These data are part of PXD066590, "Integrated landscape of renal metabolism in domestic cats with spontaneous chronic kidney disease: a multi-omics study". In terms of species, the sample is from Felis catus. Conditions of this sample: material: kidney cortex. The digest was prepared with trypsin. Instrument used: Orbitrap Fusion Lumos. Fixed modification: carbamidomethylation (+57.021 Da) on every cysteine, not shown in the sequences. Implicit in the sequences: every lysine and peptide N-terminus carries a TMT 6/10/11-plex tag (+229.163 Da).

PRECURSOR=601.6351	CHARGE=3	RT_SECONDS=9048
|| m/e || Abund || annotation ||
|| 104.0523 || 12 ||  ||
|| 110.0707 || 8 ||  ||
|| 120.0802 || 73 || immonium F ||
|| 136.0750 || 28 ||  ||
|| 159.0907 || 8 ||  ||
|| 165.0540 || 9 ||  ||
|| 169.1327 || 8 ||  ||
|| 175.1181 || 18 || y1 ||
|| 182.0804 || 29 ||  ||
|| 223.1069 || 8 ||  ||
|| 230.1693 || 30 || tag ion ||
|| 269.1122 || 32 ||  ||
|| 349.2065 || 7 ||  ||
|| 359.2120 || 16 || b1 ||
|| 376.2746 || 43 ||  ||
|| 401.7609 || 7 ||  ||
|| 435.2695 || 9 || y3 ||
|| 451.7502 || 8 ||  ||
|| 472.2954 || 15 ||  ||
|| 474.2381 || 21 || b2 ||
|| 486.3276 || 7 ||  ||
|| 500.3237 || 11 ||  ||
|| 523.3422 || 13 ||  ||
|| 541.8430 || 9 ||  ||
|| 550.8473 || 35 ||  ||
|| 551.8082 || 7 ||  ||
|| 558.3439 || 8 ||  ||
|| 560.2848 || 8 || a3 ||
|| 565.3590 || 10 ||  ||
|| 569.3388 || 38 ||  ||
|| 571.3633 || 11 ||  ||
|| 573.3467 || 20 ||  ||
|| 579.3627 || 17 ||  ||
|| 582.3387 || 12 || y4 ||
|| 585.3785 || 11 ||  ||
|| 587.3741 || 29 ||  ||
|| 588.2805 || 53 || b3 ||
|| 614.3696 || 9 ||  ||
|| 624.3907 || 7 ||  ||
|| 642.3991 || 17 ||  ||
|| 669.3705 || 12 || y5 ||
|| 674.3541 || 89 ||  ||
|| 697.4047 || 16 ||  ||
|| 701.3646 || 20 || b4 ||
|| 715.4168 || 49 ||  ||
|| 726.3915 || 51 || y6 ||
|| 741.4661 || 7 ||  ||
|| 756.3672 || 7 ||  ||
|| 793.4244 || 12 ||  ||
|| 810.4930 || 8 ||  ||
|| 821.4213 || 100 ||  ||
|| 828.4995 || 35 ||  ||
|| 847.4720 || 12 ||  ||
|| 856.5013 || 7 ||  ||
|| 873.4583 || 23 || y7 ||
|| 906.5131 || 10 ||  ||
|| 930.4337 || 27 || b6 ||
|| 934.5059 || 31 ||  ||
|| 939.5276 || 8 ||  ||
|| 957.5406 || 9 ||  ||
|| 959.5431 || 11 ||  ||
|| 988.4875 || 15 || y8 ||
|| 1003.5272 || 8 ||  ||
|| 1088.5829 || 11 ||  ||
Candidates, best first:
* EDNLNDFGSFFLR - 0.99
Calculated mass: 1801.8838 Da
Error: -0.2 ppm
Backbone bonds with an ion: 11 of 12
Protein's organism: Felis catus